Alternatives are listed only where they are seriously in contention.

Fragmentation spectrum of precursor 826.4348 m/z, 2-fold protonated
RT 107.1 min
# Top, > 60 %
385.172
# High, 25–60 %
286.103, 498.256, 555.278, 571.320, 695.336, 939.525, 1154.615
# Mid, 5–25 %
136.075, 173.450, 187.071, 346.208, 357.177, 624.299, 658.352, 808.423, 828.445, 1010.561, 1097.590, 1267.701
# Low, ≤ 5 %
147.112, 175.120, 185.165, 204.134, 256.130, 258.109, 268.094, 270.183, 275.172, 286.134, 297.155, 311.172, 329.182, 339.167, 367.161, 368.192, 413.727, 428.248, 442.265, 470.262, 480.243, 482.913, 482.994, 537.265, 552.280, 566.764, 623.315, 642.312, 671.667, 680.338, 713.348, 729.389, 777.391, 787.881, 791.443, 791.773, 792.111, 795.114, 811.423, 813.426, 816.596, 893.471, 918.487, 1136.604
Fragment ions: 147.11 y1 +K, 204.13 y2 +G, 275.17 y3 +A, 346.21 y4 +A, 571.32 y7 +PGA, 658.35 y8 +S, 729.39 y9 +A, 413.73 y10(2+) +P, 939.53 y11 +L, 470.26 y11(2+), 1010.56 y12 +A, 1097.59 y13 +S, 1154.62 y14 +G, 1267.70 y15 +I, 286.10 b3 +[Formyl]-AGE, 385.17 b4 +V, 498.26 b5 +I, 555.28 b6 +G, 642.31 b7 +S, 713.35 b8 +A, 329.18 y4-NH3, 1136.60 y14-H2O, 268.09 b3-H2O, 367.16 b4-H2O, 480.24 b5-H2O, 537.27 b6-H2O, 624.30 b7-H2O, 695.34 b8-H2O, 808.42 b9-H2O, 258.11 a3, 357.18 a4, 187.07 int GE, 256.13 int PAS, 270.18 int VIG, 297.16 int PGAA, 368.19 int PGAAA
What it could be:
1. [Formyl]-AGEVIGSALPASPGAAAGK [90%]
Precursor error: -1.6 ppm
Intensity explained: 85%
Observed mass: 1650.855 Da
Residues whose order the peaks leave open: A1-E3, P13-A15

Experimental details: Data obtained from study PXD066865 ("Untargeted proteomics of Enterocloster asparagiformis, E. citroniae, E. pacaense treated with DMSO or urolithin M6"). The sample: material: cell lysate; treatment: vehicle (DMSO); time: 4 h. Digested with trypsin. MS/MS acquired on Orbitrap Fusion.